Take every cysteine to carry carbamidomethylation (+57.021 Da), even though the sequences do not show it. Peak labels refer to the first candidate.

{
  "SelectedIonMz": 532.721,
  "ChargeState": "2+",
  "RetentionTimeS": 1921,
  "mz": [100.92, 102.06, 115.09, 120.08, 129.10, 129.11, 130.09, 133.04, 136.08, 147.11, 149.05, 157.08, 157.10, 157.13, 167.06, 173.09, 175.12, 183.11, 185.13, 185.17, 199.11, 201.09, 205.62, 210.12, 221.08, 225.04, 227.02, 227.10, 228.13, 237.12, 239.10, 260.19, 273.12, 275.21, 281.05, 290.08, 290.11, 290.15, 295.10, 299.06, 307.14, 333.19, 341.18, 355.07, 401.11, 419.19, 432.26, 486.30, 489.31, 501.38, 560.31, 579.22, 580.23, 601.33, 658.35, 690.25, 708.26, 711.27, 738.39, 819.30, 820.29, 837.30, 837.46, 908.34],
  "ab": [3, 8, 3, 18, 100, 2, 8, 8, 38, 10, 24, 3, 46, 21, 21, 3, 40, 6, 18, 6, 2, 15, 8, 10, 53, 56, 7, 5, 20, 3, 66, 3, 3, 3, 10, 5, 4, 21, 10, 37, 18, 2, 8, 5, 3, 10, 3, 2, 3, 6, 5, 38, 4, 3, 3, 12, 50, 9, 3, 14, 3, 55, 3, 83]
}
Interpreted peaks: 175.12 [y1 +R], 290.15 [y2 +D], 419.19 [y3 +E], 579.22 [y4 +C], 290.11 [y4++], 708.26 [y5 +E], 837.30 [y6 +E], 908.34 [y7 +A], 157.10 [b1 +[Carbamyl]-L], 228.13 [b2 +A], 273.12 [y2-NH3], 690.25 [y5-H2O], 819.30 [y6-H2O], 129.10 [a1], 173.09 [int. AE-CO], 201.09 [int. AE], 290.08 [int. EC], 102.06 [immonium E], 129.11 [immonium R], 133.04 [immonium C(cam)]
Peptide candidates:
  [Carbamyl]-LAEECEDR - 0.85
  something else - 0.15
Calculated mass: 1063.4240 Da; Explained intensity: 50%; Bonds covered: 7 of 7; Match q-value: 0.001; Observed mass: 1063.427 Da; Residues the ladder does not order: none

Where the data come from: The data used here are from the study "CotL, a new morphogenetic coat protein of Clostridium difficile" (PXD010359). The sample comes from Clostridioides difficile 630. The study characterises CotL, a spore coat protein of Clostridioides difficile needed for assembly of the spore coat and exosporium. Shotgun proteomics of purified spores was used to identify spore proteins. Only one run, from strain 630 spores, is deposited here. Recorded for this sample: strain: 630; material: spores; extract: total spore proteins, urea 8 M. enzyme=trypsin. Fragmentation was carried out by HCD, with Q Exactive HF as the instrument.